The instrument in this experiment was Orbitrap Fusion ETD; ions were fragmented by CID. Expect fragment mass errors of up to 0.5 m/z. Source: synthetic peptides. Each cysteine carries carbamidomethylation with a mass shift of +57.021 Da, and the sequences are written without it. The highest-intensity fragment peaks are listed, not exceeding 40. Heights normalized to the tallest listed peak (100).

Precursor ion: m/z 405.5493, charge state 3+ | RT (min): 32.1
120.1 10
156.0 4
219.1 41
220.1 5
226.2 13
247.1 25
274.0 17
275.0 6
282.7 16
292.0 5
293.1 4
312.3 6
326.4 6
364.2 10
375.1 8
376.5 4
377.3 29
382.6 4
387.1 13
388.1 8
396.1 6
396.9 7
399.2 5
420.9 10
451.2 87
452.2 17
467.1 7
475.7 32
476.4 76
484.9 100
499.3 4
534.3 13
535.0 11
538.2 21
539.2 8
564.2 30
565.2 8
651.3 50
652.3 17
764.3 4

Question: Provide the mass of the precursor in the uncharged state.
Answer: Take the m/z, subtract 1.00728, multiply what remains by 3, and you get 1213.626 Da.

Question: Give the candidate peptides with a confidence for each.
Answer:
  FVQYLISAHH (0.99)

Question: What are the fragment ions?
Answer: 120.1: imm(F), 156.0: y1, 219.1: a2, 226.2: y4++, 247.1: b2, 282.7: y5++, 326.4: b5++, 364.2: y3, 375.1: b3, 382.6: b6++, 420.9: y7++, 451.2: y4, 452.2: y4 M+1, 475.7: y8-H2O++, 484.9: y8++, 534.3: y9++, 538.2: b4, 539.2: b4 M+1, 564.2: y5, 565.2: y5 M+1, 651.3: b5, 652.3: b5 M+1, 764.3: b6

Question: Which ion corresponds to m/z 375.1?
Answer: mz=375.1; ion=b3; description=the first 3 residues (FVQ), charge 1+

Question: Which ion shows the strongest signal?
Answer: The ion y8++ accounts for m/z 484.9: the last 8 residues (QYLISAHH), charge 2+.

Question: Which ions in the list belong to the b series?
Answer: b2, b3, b4, b5 and b6.